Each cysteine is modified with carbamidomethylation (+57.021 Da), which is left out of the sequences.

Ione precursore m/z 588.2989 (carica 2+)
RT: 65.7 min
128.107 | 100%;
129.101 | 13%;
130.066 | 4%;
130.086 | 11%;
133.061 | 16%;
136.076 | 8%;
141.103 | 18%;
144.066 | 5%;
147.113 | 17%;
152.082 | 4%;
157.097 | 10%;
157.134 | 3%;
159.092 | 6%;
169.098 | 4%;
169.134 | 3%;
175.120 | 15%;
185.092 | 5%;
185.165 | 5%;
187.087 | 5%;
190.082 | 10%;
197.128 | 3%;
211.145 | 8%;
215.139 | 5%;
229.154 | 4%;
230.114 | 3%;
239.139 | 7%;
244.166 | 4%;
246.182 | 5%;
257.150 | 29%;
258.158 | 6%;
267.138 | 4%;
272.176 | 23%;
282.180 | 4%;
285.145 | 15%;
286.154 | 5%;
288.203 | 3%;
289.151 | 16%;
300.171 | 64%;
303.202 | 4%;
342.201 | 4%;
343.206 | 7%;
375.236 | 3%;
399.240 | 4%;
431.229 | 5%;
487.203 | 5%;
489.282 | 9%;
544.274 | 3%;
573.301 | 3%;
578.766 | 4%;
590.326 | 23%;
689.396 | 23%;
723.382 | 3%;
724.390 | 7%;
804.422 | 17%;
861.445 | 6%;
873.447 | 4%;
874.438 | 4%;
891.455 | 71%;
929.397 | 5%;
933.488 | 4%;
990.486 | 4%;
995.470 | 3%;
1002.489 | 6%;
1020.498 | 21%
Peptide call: (+42.01)-LESDVTNSIR
Confidence: moderate, 75%
Other candidates: something else (very low, 25%)
Measured neutral mass: 1174.583 Da
Peak identities:
128.107	a1
175.120	y1
257.150	a2
267.138	b2-H2O
285.145	b2
288.203	y2
375.236	y3
487.203	b4
489.282	y4
573.301	y5-NH3
590.326	y5
689.396	y6
804.422	y7
873.447	y8-H2O
891.455	y8
1002.489	y9-H2O
1020.498	y9

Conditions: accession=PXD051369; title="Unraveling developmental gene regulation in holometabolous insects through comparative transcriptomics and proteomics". Organism: Bombyx mori. The digesting enzyme was trypsin. Fragment spectra were generated by HCD and measured on Orbitrap Exploris 480.